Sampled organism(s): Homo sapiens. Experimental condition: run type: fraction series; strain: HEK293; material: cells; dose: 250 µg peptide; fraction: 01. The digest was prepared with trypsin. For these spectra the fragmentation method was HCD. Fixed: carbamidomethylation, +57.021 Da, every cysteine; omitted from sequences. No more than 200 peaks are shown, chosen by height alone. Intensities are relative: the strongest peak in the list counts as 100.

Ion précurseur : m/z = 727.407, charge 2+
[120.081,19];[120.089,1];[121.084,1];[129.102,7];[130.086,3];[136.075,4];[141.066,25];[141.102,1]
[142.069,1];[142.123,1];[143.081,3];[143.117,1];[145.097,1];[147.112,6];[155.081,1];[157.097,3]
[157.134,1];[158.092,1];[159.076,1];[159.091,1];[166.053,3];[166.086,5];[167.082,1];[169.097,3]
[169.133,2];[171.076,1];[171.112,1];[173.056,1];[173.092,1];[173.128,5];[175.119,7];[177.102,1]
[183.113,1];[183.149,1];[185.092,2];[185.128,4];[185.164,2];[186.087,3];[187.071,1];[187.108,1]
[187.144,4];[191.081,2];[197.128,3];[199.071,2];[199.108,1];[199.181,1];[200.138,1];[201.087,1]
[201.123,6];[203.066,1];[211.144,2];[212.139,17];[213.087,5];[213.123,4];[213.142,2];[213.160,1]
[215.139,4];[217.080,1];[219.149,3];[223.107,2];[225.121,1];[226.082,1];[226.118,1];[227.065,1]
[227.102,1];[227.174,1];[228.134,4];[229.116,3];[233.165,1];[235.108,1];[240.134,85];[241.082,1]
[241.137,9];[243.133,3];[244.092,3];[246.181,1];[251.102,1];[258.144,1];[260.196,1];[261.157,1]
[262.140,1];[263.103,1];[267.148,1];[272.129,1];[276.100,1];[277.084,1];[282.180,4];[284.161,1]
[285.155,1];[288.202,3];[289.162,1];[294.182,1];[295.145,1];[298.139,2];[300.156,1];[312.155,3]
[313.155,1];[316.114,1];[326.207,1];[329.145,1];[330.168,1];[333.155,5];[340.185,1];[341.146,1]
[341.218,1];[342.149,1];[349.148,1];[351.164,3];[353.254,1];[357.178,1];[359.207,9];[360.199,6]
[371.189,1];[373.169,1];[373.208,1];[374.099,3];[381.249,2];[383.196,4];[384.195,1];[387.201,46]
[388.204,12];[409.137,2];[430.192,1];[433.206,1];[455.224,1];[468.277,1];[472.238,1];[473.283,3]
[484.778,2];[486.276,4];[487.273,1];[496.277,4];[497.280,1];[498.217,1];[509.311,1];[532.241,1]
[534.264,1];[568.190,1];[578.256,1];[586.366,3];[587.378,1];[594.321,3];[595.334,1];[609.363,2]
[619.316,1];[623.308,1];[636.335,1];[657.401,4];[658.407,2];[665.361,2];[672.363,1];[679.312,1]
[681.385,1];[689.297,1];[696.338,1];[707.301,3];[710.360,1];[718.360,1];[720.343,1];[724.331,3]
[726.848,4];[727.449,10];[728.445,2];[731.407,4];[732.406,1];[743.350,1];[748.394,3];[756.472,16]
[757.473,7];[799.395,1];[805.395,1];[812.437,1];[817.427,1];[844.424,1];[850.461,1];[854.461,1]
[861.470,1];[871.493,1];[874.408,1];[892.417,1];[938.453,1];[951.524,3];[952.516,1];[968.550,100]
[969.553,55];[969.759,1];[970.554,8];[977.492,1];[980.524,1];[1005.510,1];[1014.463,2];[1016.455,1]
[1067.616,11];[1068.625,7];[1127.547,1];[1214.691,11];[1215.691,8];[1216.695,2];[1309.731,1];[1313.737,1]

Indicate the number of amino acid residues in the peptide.
It has 13 residues.

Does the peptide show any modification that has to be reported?
Yes, list carbamylation on the N-terminus.

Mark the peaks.
120.081 -> immonium F; 121.084 -> immonium F 13C; 141.066 -> b1; 142.069 -> b1 13C; 143.117 -> internal VA-CO; 157.134 -> internal AL-CO; 158.092 -> y1-NH3; 169.133 -> internal VP-CO; 171.112 -> internal VA; 175.119 -> y1; 185.092 -> internal PD-CO; 185.128 -> internal AL; 186.087 -> internal AN; 197.128 -> internal VP; 199.181 -> internal LI-CO; 212.139 -> a2; 213.087 -> internal PD; 213.142 -> a2 13C; 227.174 -> internal LI; 240.134 -> b2; 241.137 -> b2 13C; 289.162 -> y2; 312.155 -> internal VPD; 313.155 -> internal VPD 13C; 359.207 -> a3; 360.199 -> y3; 387.201 -> b3; 388.204 -> b3 13C; 473.283 -> y4; 484.778 -> y9++; 496.277 -> internal PDVAL; 497.280 -> internal PDVAL 13C; 586.366 -> y5; 609.363 -> internal PDVALI; 657.401 -> y6; 658.407 -> y6 13C; 756.472 -> y7; 757.473 -> y7 13C; 871.493 -> y8; 951.524 -> y9-NH3; 968.550 -> y9; 969.553 -> y9 13C; 970.554 -> y9 13C2; 1067.616 -> y10; 1068.625 -> y10 13C; 1214.691 -> y11; 1215.691 -> y11 13C; 1216.695 -> y11 13C2

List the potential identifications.
[Carbamyl]-PVFVPDVALIANR - 0.99

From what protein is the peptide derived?
Protein O-linked-mannose beta-1,4-N-acetylglucosaminyltransferase 2 (POMGNT2, Q8NAT1), residues 146 to 158.